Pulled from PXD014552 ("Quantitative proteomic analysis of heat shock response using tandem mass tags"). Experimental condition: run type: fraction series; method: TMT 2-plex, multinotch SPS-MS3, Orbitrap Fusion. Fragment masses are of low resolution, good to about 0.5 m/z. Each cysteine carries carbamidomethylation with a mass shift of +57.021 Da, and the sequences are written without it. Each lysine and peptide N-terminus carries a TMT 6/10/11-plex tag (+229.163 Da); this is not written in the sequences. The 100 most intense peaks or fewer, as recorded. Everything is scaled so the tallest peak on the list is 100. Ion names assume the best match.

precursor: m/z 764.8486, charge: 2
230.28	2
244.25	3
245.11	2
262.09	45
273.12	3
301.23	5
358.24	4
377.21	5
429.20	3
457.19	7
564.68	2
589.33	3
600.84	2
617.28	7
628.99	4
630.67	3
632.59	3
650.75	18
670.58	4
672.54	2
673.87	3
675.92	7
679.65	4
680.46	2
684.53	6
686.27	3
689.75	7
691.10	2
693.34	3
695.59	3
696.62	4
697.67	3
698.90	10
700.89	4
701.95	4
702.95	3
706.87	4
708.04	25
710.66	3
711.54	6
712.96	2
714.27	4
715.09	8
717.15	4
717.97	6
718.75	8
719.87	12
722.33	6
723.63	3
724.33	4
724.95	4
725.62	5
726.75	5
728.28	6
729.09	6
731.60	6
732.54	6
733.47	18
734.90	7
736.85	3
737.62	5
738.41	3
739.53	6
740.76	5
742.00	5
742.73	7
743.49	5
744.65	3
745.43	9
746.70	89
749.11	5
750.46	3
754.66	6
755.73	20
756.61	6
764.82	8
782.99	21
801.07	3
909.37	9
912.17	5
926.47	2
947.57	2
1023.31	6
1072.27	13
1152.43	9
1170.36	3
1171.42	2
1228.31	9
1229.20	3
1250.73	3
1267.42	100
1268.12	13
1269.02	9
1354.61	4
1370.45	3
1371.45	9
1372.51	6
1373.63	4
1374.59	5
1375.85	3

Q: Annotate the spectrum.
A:
262.09 y2
377.21 y3
1072.27 y8
1228.31 y10
301.23 b1
358.24 b2
457.19 b3
617.28 b4
909.37 b6
1023.31 b7
1152.43 b8
1267.42 b9
1354.61 b10
728.28 b5-H2O
273.12 a1
429.20 a3
589.33 a4
755.73 parent-H2O++
1229.20 y10 13C

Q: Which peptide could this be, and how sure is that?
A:
1) AGVCEYNEDSR 99%

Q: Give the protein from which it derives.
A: 26S proteasome regulatory subunit RPN13 (RPN13, O13563), residues 12 to 22.

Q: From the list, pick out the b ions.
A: b1, b2, b3, b4, b6, b7, b8, b9 and b10.

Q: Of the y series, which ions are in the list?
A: y2, y3, y8 and y10.